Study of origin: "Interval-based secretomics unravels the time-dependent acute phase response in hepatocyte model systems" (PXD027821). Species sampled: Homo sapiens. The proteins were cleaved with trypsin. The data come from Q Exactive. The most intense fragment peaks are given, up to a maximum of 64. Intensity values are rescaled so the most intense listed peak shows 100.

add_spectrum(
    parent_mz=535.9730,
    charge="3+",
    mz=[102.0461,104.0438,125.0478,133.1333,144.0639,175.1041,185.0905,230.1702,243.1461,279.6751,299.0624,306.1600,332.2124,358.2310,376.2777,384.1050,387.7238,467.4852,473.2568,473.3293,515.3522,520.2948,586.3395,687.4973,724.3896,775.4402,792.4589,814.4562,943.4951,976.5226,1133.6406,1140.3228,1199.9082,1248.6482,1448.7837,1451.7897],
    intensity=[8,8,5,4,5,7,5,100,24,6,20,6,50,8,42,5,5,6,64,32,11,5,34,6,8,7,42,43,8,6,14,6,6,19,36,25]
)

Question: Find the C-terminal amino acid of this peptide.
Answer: K = lysine.

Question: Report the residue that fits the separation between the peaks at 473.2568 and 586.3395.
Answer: Observed 113.0827, residue mass 113.0841, matched to leucine or isoleucine (L/I).

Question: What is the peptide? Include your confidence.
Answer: (tmt)-QDILDEMRK(tmt), 0.99

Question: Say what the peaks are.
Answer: 376.2777 = y1 | 332.2124 = y3++ | 792.4589 = y4 | 1133.6406 = y7 | 358.2310 = b1 | 473.2568 = b2 | 586.3395 = b3 | 814.4562 = b5 | 943.4951 = b6 | 515.3522 = y2-NH3 | 775.4402 = y4-NH3 | 387.7238 = y4-H2O++ | 230.1702 = whole tag